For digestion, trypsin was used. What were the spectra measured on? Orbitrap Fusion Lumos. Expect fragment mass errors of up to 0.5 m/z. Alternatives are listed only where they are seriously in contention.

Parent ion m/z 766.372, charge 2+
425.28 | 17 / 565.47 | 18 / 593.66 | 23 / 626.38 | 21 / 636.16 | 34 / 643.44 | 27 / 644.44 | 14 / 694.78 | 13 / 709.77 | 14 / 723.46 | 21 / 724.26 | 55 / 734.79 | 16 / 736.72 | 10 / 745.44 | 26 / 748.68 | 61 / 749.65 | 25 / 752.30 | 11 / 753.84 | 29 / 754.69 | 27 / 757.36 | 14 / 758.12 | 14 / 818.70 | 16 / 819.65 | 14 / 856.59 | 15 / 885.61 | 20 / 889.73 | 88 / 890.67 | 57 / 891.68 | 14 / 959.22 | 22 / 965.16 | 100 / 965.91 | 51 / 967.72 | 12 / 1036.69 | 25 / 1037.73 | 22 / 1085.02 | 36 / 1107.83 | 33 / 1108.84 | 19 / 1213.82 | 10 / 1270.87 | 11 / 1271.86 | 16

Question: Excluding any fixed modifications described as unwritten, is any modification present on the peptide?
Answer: Yes, the peptide bears oxidation on M5.

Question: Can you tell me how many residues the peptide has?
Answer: 13 residues long.

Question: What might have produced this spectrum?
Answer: NFYAM(ox)PQVFVSGR
Assignment confidence: 99%
Other contenders: none

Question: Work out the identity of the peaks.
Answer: 889.73: y8 | 890.67: y8 isotope | 636.16: y11^2 | 1107.83: y10 | 643.44: b5 | 1036.69: y9 | 626.38: b5-17 | 723.46: b6-17 | 1108.84: y10 isotope | 565.47: y5 | 425.28: b3 | 644.44: b5 isotope | 709.77: y12^2 | 757.36: precursor-18^2 | 967.72: b8 | 1270.87: y11 | 1213.82: b10

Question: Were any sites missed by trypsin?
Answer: It has none.

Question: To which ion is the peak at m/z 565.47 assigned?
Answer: The peak at m/z 565.47 comes from y5, that is, the last 5 residues (FVSGR), charge 1+.